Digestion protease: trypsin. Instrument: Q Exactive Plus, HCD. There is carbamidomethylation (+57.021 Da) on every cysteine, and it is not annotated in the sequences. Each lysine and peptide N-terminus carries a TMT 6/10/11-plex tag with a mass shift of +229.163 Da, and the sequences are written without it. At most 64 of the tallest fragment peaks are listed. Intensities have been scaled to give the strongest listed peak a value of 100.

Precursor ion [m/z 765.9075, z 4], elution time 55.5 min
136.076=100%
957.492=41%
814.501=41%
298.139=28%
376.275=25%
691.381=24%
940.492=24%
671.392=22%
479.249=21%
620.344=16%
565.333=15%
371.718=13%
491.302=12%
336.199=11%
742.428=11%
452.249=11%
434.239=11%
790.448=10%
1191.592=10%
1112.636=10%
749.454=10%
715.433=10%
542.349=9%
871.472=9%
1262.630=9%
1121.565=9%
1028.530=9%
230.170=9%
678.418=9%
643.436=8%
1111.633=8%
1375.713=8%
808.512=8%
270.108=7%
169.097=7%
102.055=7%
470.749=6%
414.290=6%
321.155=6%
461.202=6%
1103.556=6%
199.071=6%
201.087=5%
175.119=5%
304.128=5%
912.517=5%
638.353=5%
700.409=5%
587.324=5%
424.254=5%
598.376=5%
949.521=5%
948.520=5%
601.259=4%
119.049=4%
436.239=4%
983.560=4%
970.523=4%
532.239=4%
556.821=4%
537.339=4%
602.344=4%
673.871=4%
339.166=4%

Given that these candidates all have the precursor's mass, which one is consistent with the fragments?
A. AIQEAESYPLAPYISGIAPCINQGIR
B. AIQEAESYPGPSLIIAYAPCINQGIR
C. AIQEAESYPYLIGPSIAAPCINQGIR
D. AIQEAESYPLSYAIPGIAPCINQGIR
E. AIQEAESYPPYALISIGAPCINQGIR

Choice B (AIQEAESYPGPSLIIAYAPCINQGIR). A count of matched b and y ions gives 13 for A, 16 for B, 13 for C, 13 for D and 13 for E.

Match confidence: secure
Ions assigned:
m/z 175.119: y1
m/z 587.324: y5
m/z 700.409: y6
m/z 957.492: y8
m/z 479.249: y8^2
m/z 1028.530: y9
m/z 1191.592: y10
m/z 1262.630: y11
m/z 1375.713: y12
m/z 970.523: y18^2
m/z 414.290: b2
m/z 542.349: b3
m/z 671.392: b4
m/z 742.428: b5
m/z 871.472: b6
m/z 1121.565: b8
m/z 940.492: b7-18
m/z 1103.556: b8-18
m/z 169.097: internal AP
m/z 201.087: internal EA
m/z 339.166: internal PGPS
m/z 452.249: internal PGPSL
m/z 565.333: internal PGPSLI
m/z 102.055: immonium E
m/z 136.076: immonium Y
m/z 230.170: cleaved tag
Likely co-fragmented peptide: WSVLVPAEYASAVAEDK/3 at m/z 765.09, with y1 376.275, y2 491.302, y3 620.344, y4 691.381, b4 715.433, y5 790.448, b5 814.501, y7 948.520, b8 1111.633